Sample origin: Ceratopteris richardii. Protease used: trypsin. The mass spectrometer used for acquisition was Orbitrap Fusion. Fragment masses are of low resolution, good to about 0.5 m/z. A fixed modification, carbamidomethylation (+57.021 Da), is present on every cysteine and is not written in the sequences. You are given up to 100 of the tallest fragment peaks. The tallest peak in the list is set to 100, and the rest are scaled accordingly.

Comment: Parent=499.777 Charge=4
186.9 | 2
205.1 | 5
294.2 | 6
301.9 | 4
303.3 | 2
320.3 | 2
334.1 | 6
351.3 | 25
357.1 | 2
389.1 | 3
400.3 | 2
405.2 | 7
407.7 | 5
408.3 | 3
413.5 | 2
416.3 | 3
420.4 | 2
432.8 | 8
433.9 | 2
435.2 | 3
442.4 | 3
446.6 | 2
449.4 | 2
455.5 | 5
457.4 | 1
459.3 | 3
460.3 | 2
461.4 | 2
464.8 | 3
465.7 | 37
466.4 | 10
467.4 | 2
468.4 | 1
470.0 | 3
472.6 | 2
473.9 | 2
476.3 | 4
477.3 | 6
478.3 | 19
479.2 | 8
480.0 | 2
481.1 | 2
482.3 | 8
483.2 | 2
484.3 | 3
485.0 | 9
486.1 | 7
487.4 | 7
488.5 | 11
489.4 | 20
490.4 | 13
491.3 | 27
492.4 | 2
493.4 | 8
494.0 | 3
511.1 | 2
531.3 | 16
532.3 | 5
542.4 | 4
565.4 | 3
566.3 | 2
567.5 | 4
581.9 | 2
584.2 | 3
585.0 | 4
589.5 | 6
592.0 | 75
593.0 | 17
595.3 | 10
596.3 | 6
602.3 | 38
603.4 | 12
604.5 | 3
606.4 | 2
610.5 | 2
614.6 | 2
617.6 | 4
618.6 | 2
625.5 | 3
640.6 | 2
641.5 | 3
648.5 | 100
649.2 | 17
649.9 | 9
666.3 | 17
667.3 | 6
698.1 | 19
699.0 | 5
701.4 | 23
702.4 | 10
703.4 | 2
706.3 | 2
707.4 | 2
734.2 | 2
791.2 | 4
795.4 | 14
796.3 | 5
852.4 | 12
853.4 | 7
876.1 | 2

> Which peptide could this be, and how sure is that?
SLEDHHPLPGVIVADIGVK
Estimated confidence: very high

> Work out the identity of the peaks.
351.3,y7^2 or b6-H2O^2
416.3,y4
432.8,b12^3
489.4,b14^3
531.3,y5
532.3,y5+i
592.0,b11^2
602.3,y6
603.4,y6+i
648.5,b12^2
698.1,b13^2
701.4,y7
702.4,y7+i

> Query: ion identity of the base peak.
The peak at m/z 648.5 is assigned to b12^2, which represents the first 12 residues (SLEDHHPLPGVI), charge 2+.

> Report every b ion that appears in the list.
b11, b12, b13 and b14.

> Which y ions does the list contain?
y4, y5, y6 and y7.

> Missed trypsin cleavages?
No missed sites.